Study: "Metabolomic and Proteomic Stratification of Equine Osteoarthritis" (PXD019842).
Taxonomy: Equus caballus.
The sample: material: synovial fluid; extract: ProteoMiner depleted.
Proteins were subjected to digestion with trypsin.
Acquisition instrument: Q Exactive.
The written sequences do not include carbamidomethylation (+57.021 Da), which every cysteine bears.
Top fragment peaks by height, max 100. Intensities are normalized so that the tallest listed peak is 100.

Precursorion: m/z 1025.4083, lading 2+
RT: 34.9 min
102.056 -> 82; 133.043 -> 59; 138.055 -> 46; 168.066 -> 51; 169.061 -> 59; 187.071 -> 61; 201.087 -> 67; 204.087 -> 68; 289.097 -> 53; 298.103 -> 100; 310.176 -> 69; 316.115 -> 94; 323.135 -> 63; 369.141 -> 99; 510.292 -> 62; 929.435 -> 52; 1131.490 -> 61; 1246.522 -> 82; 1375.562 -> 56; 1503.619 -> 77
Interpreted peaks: y2 +YK (310.176), y4 +SL (510.292), y8 (929.435), y10 +SD (1131.490), y11 +D (1246.522), y12 +E (1375.562), y14 +GA (1503.619), b2 +EG (187.071), b3 +E (316.115), b2-H2O (169.061), b3-H2O (298.103), b4-H2O (369.141), a1 (102.056), internal EA (201.087), internal ACG (289.097), immonium C(cam) (133.043)
Putative peptide: EGEACGAEDSDTCGTSLYK, probability 99%
Elemental formula: C80H124N22O37S2; Calculated monoisotopic mass: 2048.7939 Da; Share of listed intensity explained: 83%; Backbone bonds with an ion: 9 of 18; Organism: Equus caballus; Residues the ladder does not order: E1-G2, A4-C5, G6-A7, S10-D11, T12-T15, S16-L17, Y18-K19